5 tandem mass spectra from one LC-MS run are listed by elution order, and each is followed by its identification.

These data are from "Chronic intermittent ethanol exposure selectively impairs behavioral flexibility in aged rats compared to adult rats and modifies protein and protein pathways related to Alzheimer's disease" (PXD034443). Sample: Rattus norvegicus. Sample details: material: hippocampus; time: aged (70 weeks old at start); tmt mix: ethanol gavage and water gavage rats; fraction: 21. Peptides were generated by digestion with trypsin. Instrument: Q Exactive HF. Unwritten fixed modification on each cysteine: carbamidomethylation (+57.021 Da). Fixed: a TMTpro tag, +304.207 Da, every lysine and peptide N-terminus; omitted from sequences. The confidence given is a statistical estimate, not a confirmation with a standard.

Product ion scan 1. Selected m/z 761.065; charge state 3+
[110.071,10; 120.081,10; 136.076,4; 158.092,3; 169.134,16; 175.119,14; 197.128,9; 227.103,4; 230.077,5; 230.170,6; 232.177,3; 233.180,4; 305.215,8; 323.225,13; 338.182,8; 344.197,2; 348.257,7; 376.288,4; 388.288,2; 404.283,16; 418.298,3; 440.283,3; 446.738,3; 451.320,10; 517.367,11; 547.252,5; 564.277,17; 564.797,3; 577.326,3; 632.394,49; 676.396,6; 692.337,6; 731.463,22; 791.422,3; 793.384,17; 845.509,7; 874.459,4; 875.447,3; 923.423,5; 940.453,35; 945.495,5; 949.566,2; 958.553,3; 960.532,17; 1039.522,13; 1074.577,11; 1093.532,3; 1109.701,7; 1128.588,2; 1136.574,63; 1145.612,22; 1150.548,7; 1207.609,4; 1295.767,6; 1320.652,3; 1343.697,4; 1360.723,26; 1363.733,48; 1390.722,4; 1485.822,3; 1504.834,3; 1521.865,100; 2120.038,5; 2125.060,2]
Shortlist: {"VLDVNDNAPVFTQPEYR": 0.99}
Modified residues: only the fixed ones
Bonds covered: 15 of 16
Residues the ladder does not order: P14-E15
Annotation: 175.119 [y1 +R]; 338.182 [y2 +Y]; 564.277 [y4 +PE]; 692.337 [y5 +Q]; 793.384 [y6 +T]; 940.453 [y7 +F]; 1039.522 [y8 +V]; 1136.574 [y9 +P]; 1207.609 [y10 +A]; 404.283 [b1 +V]; 517.367 [b2 +L]; 632.394 [b3 +D]; 731.463 [b4 +V]; 845.509 [b5 +N]; 960.532 [b6 +D]; 1074.577 [b7 +N]; 1145.612 [b8 +A]; 158.092 [y1-NH3]; 547.252 [y4-NH3]; 923.423 [y7-NH3]; 1128.588 [b8-NH3]; 376.288 [a1]; 169.134 [internal-PV-CO]; 197.128 [internal-PV]; 227.103 [internal-PE]; 230.077 [internal-ND]; 344.197 [internal-PVF]; 120.081 [Imm-F]; 136.076 [Imm-Y]; 305.215 [intact tag]

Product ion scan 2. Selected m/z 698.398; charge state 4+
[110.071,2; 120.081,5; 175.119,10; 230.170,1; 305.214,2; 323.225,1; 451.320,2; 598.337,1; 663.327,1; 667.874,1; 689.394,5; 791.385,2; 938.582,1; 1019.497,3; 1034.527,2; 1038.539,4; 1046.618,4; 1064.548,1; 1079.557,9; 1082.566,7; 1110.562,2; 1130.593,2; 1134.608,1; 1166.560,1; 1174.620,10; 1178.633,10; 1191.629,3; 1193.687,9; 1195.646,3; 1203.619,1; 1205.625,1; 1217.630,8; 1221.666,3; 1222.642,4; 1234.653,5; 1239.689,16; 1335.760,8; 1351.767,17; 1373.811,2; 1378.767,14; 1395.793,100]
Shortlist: {"ENDQLDFIVETEGLKK": 0.90}
Modified residues: only the fixed ones
Bonds covered: 5 of 15
Residues the ladder does not order: E1-D3, L5-D6, I8-K15
Annotation: 451.320 [y1 +K]; 663.327 [b3 +END]; 791.385 [b4 +Q]; 1019.497 [b6 +LD]; 1166.560 [b7 +F]; 1395.793 [precursor++]; 120.081 [Imm-F]; 305.214 [intact tag]

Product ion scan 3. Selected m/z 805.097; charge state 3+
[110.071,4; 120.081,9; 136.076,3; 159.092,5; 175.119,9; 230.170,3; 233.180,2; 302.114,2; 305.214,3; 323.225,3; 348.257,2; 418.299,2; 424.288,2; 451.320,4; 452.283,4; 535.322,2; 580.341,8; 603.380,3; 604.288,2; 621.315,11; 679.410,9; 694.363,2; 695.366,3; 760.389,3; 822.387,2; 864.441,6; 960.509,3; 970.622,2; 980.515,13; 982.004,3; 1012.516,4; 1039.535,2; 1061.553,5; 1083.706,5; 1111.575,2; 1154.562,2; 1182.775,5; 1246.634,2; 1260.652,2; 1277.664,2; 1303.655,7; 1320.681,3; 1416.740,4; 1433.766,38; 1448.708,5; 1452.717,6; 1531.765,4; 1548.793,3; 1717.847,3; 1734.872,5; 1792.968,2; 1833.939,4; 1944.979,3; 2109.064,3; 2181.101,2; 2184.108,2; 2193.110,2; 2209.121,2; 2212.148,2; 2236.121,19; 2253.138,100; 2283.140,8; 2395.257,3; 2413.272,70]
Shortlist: {"FQVWDLGGQTSIRPYWR": 0.99}
Modified residues: only the fixed ones
Bonds covered: 8 of 16
Residues the ladder does not order: G7-R13, P14-W16
Annotation: 175.119 [y1 +R]; 621.315 [y4 +PYW]; 1320.681 [y11]; 1433.766 [y12 +L]; 1548.793 [y13 +D]; 1734.872 [y14 +W]; 1833.939 [y15 +V]; 452.283 [b1 +F]; 580.341 [b2 +Q]; 679.410 [b3 +V]; 980.515 [b5 +WD]; 1792.968 [b13]; 604.288 [y4-NH3]; 760.389 [y5-NH3]; 960.509 [y7-NH3]; 1061.553 [y8-NH3]; 1246.634 [y10-NH3]; 1303.655 [y11-NH3]; 1416.740 [y12-NH3]; 1531.765 [y13-NH3]; 1717.847 [y14-NH3]; 1944.979 [y16-NH3]; 1111.575 [b16-NH3++]; 424.288 [a1]; 2413.272 [precursor]; 120.081 [Imm-F]; 136.076 [Imm-Y]; 159.092 [Imm-W]; 305.214 [intact tag]

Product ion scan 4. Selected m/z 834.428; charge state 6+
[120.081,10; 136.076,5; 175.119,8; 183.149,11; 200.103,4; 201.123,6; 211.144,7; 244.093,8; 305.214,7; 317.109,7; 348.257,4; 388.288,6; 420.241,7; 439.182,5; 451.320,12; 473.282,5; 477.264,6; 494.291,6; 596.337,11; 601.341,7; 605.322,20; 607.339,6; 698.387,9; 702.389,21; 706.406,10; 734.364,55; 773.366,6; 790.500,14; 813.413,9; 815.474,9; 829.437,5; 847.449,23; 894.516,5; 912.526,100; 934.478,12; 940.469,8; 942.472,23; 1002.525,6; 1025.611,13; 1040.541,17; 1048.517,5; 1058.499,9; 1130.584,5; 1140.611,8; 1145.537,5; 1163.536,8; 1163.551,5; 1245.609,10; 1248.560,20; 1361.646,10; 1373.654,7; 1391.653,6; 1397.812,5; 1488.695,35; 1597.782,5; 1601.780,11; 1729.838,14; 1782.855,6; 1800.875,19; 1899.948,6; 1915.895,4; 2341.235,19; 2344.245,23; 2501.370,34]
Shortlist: {"DGQELSNDLDAQDPPEDMKQDQDIQAVATSLLPLTQANLR": 0.90}
Modified residues: only the fixed ones
Bonds covered: 17 of 39
Residues the ladder does not order: L9-D10, A11-V27, A28-L31, A37-L39
Annotation: 175.119 [y1 +R]; 473.282 [y4 +ANL]; 601.341 [y5 +Q]; 702.389 [y6 +T]; 815.474 [y7 +L]; 912.526 [y8 +P]; 1025.611 [y9 +L]; 1397.812 [y13]; 420.241 [b1 +D]; 477.264 [b2 +G]; 605.322 [b3 +Q]; 734.364 [b4 +E]; 847.449 [b5 +L]; 934.478 [b6 +S]; 1048.517 [b7 +N]; 1163.551 [b8 +D]; 1391.653 [b10 +LD]; 894.516 [y8-H2O]; 829.437 [b5-H2O]; 1145.537 [b8-H2O]; 1373.654 [b10-H2O]; 183.149 [internal-LP-CO]; 200.103 [internal-AQ]; 201.123 [internal-LS]; 211.144 [internal-LP]; 244.093 [internal-QD]; 317.109 [internal-SND]; 439.182 [internal-DPPE]; 1002.525 [internal-PPEDMK]; 305.214 [intact tag]

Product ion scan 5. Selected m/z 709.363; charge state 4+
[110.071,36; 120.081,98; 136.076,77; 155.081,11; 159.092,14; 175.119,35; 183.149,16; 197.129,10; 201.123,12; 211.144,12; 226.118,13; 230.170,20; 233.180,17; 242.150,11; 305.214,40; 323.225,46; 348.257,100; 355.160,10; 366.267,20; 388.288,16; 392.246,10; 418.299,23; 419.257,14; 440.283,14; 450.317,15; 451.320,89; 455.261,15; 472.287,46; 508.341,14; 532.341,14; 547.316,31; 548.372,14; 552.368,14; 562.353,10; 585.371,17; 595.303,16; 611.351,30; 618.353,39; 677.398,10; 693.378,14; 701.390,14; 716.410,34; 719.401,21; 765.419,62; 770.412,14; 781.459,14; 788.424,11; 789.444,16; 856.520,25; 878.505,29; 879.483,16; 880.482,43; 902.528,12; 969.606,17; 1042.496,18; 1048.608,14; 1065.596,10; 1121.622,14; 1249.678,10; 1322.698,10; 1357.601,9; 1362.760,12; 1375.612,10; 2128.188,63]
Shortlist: {"NAGATCYMNSVIQQLYMIPSIR": 0.90}
Modified residues: only the fixed ones
Bonds covered: 10 of 21
Residues the ladder does not order: A2-G3, C6-Y7, M8-L15, P19-I21
Annotation: 175.119 [y1 +R]; 472.287 [y4 +PSI]; 585.371 [y5 +I]; 716.410 [y6 +M]; 879.483 [y7 +Y]; 419.257 [b1 +N]; 547.316 [b3 +AG]; 618.353 [b4 +A]; 719.401 [b5 +T]; 1042.496 [b7 +CY]; 455.261 [y4-NH3]; 701.390 [b5-H2O]; 136.076 [Imm-Y]; 305.214 [intact tag]